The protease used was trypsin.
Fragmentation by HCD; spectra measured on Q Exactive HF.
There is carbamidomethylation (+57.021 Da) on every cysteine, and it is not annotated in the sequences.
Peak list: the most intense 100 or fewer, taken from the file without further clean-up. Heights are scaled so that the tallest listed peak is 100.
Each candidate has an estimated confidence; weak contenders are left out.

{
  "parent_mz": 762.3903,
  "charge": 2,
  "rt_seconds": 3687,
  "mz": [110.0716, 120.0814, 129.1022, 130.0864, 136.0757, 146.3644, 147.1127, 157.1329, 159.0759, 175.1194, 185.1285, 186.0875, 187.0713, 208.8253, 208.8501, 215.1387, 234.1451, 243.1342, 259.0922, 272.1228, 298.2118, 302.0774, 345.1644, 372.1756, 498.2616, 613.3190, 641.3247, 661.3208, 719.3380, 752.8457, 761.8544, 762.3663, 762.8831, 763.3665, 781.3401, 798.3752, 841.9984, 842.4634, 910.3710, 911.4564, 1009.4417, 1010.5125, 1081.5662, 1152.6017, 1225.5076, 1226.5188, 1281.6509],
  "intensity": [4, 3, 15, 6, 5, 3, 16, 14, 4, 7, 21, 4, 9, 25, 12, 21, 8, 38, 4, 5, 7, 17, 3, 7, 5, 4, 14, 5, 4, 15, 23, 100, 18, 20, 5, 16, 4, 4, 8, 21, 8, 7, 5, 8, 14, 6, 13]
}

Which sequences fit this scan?
* LEEAAVLHYTYSK - very high

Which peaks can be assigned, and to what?
147.1127: y1, 234.1451: y2, 498.2616: y4, 661.3208: y5, 798.3752: y6, 911.4564: y7, 1081.5662: y9, 1152.6017: y10, 1281.6509: y11, 641.3247: y11(2+), 243.1342: b2, 372.1756: b3, 613.3190: b6, 129.1022: y1-H2O, 130.0864: y1-NH3, 781.3401: y6-NH3, 215.1387: a2, 259.0922: internal EE, 272.1228: internal EAA, 110.0716: imm. H, 136.0757: imm. Y

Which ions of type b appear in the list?
b2, b3 and b6.